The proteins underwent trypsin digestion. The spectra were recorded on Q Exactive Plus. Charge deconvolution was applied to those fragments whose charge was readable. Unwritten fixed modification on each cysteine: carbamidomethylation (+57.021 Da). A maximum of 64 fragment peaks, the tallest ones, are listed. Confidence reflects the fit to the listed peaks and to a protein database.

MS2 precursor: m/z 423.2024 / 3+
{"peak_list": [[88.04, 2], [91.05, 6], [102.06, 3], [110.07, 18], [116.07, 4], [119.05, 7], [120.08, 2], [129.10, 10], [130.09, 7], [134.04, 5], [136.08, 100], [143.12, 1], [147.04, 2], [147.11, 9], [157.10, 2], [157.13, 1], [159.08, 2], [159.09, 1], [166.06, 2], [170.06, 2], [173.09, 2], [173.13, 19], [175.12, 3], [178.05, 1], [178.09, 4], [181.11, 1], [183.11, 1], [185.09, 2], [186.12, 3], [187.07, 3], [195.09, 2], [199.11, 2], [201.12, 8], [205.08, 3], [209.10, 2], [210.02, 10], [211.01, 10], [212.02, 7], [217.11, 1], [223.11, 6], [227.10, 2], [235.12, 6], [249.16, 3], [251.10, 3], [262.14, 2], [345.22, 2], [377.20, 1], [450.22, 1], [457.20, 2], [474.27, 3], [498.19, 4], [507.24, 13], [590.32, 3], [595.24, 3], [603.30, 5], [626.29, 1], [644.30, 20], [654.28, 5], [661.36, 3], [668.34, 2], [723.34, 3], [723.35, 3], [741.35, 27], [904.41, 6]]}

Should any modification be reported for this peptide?
The answer is no.

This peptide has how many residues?
It has 11 residues.

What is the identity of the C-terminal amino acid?
K, lysine.

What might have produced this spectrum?
YSIYPHGSTDK 99%

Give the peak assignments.
88.04 is imm(D), 110.07 is imm(H), 129.10 is y1-H2O, 130.09 is y1-NH3, 136.08 is imm(Y), 147.11 is y1, 173.09 is y3-H2O++, 173.13 is SI-CO internal, 183.11 is SI-H2O internal, 195.09 is HG internal, 201.12 is SI internal, 223.11 is a2, 235.12 is PH internal, 251.10 is b2, 262.14 is y2, 450.22 is y4, 507.24 is y5, 595.24 is PHGSTD internal, 626.29 is y6-H2O, 644.30 is y6, 723.35 is y7-H2O, 741.35 is y7, 904.41 is y8

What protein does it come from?
Proteasome subunit beta type-7 (PSMB7, Q99436), residues 154 to 164.